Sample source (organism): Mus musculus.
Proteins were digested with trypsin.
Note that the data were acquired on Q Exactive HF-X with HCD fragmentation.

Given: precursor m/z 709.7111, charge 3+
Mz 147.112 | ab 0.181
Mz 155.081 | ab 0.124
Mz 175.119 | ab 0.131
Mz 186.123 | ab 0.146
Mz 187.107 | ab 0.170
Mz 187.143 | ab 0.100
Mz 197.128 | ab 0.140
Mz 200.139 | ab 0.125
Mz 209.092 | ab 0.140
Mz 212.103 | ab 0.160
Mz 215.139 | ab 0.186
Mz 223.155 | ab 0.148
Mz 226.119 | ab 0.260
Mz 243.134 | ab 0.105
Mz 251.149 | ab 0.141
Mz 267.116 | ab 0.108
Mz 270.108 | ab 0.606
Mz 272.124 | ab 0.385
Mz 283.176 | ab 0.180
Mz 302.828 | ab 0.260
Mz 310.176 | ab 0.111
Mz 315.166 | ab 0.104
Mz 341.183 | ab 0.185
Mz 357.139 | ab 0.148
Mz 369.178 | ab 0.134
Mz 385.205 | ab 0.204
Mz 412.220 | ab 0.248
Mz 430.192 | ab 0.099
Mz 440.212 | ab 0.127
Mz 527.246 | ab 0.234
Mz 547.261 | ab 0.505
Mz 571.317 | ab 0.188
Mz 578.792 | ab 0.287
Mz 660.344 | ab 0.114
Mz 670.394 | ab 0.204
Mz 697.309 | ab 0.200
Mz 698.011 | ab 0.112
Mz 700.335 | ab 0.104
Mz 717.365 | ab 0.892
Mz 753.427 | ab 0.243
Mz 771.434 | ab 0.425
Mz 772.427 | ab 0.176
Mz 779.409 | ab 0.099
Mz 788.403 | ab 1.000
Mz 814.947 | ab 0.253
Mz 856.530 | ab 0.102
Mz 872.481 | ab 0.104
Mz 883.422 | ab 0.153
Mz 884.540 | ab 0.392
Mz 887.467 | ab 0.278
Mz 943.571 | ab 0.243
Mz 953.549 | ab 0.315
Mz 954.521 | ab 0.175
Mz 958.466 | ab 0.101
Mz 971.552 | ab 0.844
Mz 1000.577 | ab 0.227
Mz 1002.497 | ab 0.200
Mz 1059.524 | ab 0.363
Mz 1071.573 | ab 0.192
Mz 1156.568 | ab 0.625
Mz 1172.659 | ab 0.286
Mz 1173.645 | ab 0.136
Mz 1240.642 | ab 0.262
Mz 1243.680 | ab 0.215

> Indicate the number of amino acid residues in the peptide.
The peptide has 20 residues.

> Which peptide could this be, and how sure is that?
1) SVRLDVTLSPGDVAGIGWER 0.99

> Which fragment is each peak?
  788.403 y7
  717.365 y6
  971.552 b9
  1156.568 y11
  270.108 internal PGD
  547.261 y4
  771.434 b7
  272.124 internal GDV
  1059.524 y10
  953.549 b9-H2O
  578.792 y11^2+
  887.467 y8
  1240.642 b12
  753.427 b7-H2O
  670.394 b6
  1002.497 y9
  571.317 b5
  215.139 internal TL
  954.521 b9-NH3
  187.107 b2
  357.139 internal SPGD
  197.128 internal TL-H2O
  369.178 internal PGDV
  175.119 y1
  440.212 internal PGDVA
  155.081 internal PG
  660.344 y5
  700.335 y6-NH3
  187.143 internal TL-CO